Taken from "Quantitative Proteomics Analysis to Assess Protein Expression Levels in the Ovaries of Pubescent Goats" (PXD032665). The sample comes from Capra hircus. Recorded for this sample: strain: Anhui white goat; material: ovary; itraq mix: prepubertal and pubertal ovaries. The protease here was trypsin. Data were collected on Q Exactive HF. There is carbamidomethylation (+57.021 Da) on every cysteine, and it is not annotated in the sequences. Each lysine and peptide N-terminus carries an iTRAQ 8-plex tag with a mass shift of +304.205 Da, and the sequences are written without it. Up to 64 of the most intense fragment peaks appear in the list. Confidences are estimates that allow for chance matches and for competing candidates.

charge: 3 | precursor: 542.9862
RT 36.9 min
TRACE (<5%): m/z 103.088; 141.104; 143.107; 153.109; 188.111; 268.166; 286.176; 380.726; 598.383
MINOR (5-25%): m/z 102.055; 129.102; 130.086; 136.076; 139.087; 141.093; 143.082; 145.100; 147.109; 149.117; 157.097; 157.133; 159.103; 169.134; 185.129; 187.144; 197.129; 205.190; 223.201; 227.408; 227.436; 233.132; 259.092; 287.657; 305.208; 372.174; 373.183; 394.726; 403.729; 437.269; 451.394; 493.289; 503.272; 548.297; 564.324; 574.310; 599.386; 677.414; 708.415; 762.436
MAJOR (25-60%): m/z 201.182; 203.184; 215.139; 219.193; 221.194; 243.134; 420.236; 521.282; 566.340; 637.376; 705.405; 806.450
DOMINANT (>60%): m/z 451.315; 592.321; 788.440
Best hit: DTALTIAADK
Reliability: near certain, 99%
Could also be: none
Mods: only the fixed ones; Monoisotopic mass: 1625.9450 Da; Mass error: -5.0 ppm; Explained intensity: 57%; Order taken from the database: none
Identified fragments: 143.082 [int AA]; 157.133 [int AL-CO]; 185.129 [int AL]; 187.144 [int LT-CO]; 197.129 [int LT-H2O]; 215.139 [int LT]; 268.166 [int TAL-H2O]; 286.176 [int TAL]; 305.208 [intact tag]; 420.236 [b1]; 451.315 [y1]; 493.289 [a2]; 503.272 [b2-H2O]; 521.282 [b2]; 564.324 [a3]; 566.340 [y2]; 574.310 [b3-H2O]; 592.321 [b3]; 637.376 [y3]; 705.405 [b4]; 708.415 [y4]; 788.440 [b5-H2O]; 806.450 [b5]